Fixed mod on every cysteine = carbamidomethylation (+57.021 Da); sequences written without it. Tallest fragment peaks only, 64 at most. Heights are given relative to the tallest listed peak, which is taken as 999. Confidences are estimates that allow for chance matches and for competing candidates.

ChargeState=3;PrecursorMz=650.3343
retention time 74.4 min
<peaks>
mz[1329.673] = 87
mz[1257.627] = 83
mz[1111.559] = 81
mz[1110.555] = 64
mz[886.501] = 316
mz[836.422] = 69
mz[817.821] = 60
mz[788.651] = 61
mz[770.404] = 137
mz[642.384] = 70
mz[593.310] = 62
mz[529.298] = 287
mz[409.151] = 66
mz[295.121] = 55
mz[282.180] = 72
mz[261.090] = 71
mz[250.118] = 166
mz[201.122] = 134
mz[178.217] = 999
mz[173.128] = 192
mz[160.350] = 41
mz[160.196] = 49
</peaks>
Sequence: SLMETMK[GG]QPFLPGEVK (probable)
PTMs: a diglycine remnant of ubiquitin on K7; Theoretical neutral mass: 1947.9798 Da; Share of listed intensity explained: 31%; Cleavages seen: 4 of 15; Order not fixed by the main ion series: S1-L2, M3-Q8, P9-F10, P12-K16
Peak annotations: 529.30 y5, 642.38 y6, 886.50 y8, 201.12 b2, 173.13 a2

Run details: Organism of origin: Homo sapiens. The proteins underwent trypsin digestion. The mass spectrometer used was Orbitrap Fusion Lumos, with HCD as the fragmentation method.